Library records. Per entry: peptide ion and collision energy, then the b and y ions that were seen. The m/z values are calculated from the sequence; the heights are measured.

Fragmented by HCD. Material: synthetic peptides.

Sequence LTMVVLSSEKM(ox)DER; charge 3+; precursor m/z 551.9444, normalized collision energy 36
175.119 25 = y(1) | 215.139 39 = b(2) | 304.162 100 = y(2) | 347.663 3 = y(5)(2+) | 419.188 6 = y(3)
445.248 2 = b(4) | 455.700 7 = y(7)(2+) | 499.216 26 = y(8)(2+) | 555.758 25 = y(9)(2+) | 566.224 7 = y(4)
605.293 26 = y(10)(2+) | 654.827 12 = y(11)(2+) | 694.319 13 = y(5) | 720.347 10 = y(12)(2+) | 823.361 8 = y(6)
910.393 19 = y(7) | 997.425 50 = y(8) | 1110.510 36 = y(9) | 1209.578 14 = y(10)

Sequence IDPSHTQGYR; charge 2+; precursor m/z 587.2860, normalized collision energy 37
175.119 17 = y(1) | 229.118 13 = b(2) | 312.659 2 = y(5)(2+) | 338.182 3 = y(2) | 381.188 63 = y(6)(2+)
395.204 17 = y(3) | 424.704 33 = y(7)(2+) | 473.230 92 = y(8)(2+) | 523.262 34 = y(4) | 530.744 15 = y(9)(2+)
624.310 100 = y(5) | 761.369 48 = y(6) | 848.401 53 = y(7) | 945.454 68 = y(8) | 1060.481 6 = y(9)

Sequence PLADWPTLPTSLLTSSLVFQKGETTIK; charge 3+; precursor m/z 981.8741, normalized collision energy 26
147.113 2 = y(1) | 211.144 19 = b(2) | 260.197 1 = y(2) | 282.181 16 = b(3) | 361.245 1 = y(3)
397.208 46 = b(4) | 462.292 4 = y(4) | 526.293 1 = y(9)(2+) | 575.827 2 = y(10)(2+) | 583.287 46 = b(5)
648.356 8 = y(6) | 680.340 4 = b(6) | 769.925 1 = y(14)(2+) | 776.451 5 = y(7) | 781.388 1 = b(7)
826.467 2 = y(15)(2+) | 894.472 14 = b(8) | 904.510 4 = y(8) | 926.525 1 = y(17)(2+) | 1025.575 38 = y(19)(2+)
1051.578 12 = y(9) | 1082.117 5 = y(20)(2+) | 1132.641 6 = y(21)(2+) | 1150.647 8 = y(10) | 1179.604 1 = b(11)
1181.167 100 = y(22)(2+) | 1263.731 4 = y(11) | 1274.207 20 = y(23)(2+) | 1292.688 2 = b(12) | 1331.721 5 = y(24)(2+)
1350.763 2 = y(12) | 1367.239 10 = y(25)(2+) | 1437.795 4 = y(13) | 1538.842 5 = y(14) | 1651.927 2 = y(15)

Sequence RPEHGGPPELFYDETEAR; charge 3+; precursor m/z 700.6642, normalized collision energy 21
246.156 10 = y(2) | 254.161 4 = b(2) | 317.656 6 = b(6)(2+) | 366.183 16 = b(7)(2+) | 375.199 2 = y(3)
383.204 2 = b(3) | 442.193 7 = y(7)(2+) | 476.246 8 = y(4) | 479.230 44 = b(9)(2+) | 515.727 9 = y(8)(2+)
520.263 6 = b(4) | 535.773 100 = b(10)(2+) | 572.269 3 = y(9)(2+) | 577.284 3 = b(5) | 605.289 14 = y(5)
609.307 78 = b(11)(2+) | 634.306 16 = b(6) | 685.317 3 = y(11)(2+) | 690.838 36 = b(12)(2+) | 720.316 37 = y(6)
733.844 18 = y(12)(2+) | 748.352 14 = b(13)(2+) | 762.354 3 = y(13)(2+) | 790.865 6 = y(14)(2+) | 812.873 9 = b(14)(2+)
859.394 5 = y(15)(2+) | 863.397 4 = b(15)(2+) | 883.379 48 = y(7) | 923.916 2 = y(16)(2+) | 927.918 8 = b(16)(2+)
957.454 7 = b(9) | 1030.448 32 = y(8) | 1070.538 8 = b(10) | 1143.532 9 = y(9) | 1217.606 3 = b(11)
1369.627 6 = y(11)

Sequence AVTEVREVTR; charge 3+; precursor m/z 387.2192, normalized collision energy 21
171.113 6 = b(2) | 380.227 5 = y(6)(2+) | 444.749 4 = y(7)(2+) | 495.272 100 = y(8)(2+) | 544.807 6 = y(9)(2+)

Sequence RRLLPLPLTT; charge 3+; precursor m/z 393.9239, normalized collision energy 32
120.066 23 = y(1) | 157.108 1 = b(2)(2+) | 221.113 7 = y(2) | 270.192 17 = b(4)(2+) | 318.719 16 = b(5)(2+)
375.261 100 = b(6)(2+) | 423.787 69 = b(7)(2+) | 480.329 28 = b(8)(2+) | 530.853 2 = b(9)(2+) | 539.378 3 = b(4)
636.430 2 = b(5) | 749.514 14 = b(6) | 846.567 2 = b(7)

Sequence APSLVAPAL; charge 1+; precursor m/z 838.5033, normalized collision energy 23
169.097 1 = b(2) | 300.192 12 = y(3) | 369.213 4 = b(4) | 371.229 17 = y(4) | 468.282 29 = b(5)
470.297 2 = y(5) | 539.319 100 = b(6) | 583.381 1 = y(6) | 636.372 3 = b(7) | 707.409 8 = b(8)

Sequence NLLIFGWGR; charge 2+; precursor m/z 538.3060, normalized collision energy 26
228.134 49 = b(2) | 232.140 3 = y(2) | 341.218 68 = b(3) | 368.200 2 = y(6)(2+) | 418.220 4 = y(3)
424.742 2 = y(7)(2+) | 454.302 12 = b(4) | 475.241 29 = y(4) | 601.371 3 = b(5) | 622.310 93 = y(5)
735.394 100 = y(6) | 848.478 93 = y(7)

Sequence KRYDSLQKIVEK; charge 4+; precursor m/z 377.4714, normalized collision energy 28
147.113 55 = y(1) | 244.658 11 = y(4)(2+) | 276.155 48 = y(2) | 282.150 9 = b(4)(2+) | 285.203 2 = b(2)
308.705 6 = y(5)(2+) | 325.666 5 = b(5)(2+) | 372.734 3 = y(6)(2+) | 375.224 100 = y(3) | 378.221 6 = b(9)(3+)
382.208 19 = b(6)(2+) | 429.276 6 = y(7)(2+) | 446.238 11 = b(7)(2+) | 448.267 3 = b(3) | 454.258 2 = b(11)(3+)
460.261 14 = y(11)(3+) | 472.792 14 = y(8)(2+) | 488.308 47 = y(4) | 510.285 12 = b(8)(2+) | 530.306 5 = y(9)(2+)
563.294 8 = b(4) | 566.827 5 = b(9)(2+) | 616.403 16 = y(5) | 650.326 6 = b(5) | 744.461 5 = y(6)
763.410 14 = b(6) | 891.468 17 = b(7)

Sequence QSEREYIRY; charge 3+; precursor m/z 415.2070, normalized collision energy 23
182.081 18 = y(1) | 338.182 35 = y(2) | 450.240 41 = y(6)(2+) | 451.266 100 = y(3) | 514.762 35 = y(7)(2+)
531.770 6 = b(8)(2+) | 558.278 82 = y(8)(2+) | 743.372 12 = y(5)